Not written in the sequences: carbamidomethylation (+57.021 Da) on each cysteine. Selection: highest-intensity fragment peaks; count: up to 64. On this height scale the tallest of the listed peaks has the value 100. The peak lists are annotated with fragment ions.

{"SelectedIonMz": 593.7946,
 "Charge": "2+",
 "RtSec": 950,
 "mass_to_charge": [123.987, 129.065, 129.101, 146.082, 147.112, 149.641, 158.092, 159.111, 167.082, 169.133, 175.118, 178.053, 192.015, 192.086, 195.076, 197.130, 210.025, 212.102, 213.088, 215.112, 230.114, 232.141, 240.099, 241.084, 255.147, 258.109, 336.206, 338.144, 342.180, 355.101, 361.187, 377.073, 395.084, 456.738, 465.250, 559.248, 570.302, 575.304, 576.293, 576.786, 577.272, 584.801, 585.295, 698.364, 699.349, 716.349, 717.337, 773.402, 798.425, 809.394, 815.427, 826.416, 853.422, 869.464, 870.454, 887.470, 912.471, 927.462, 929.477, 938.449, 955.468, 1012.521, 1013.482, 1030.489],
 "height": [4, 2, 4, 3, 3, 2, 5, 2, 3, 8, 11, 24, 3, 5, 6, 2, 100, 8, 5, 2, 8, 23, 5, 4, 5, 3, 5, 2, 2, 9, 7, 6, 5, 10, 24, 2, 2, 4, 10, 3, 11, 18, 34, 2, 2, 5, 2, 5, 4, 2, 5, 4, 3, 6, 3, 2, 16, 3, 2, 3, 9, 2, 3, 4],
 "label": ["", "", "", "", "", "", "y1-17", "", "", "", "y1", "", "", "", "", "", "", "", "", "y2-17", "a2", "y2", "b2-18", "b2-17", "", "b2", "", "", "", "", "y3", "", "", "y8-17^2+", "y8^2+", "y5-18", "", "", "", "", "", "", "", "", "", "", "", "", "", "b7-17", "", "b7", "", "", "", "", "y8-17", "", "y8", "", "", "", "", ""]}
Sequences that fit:
  QEPVRSEEGR | 90%
Modified residues: none; Monoisotopic mass: 1185.5738 Da; Backbone bonds with an ion: 4 of 9; Protein's organism: Homo sapiens; Observed mass: 1185.575 Da; Residues whose order the peaks leave open: Q1-E2, P3-E7

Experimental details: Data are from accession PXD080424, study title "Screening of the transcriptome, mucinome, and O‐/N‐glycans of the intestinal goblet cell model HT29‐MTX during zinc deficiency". The sample was obtained from Homo sapiens. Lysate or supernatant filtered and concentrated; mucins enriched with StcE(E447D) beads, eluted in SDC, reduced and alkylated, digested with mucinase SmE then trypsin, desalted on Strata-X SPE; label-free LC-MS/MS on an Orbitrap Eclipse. Enzyme: trypsin. Fragment spectra were generated by HCD and measured on Orbitrap Eclipse.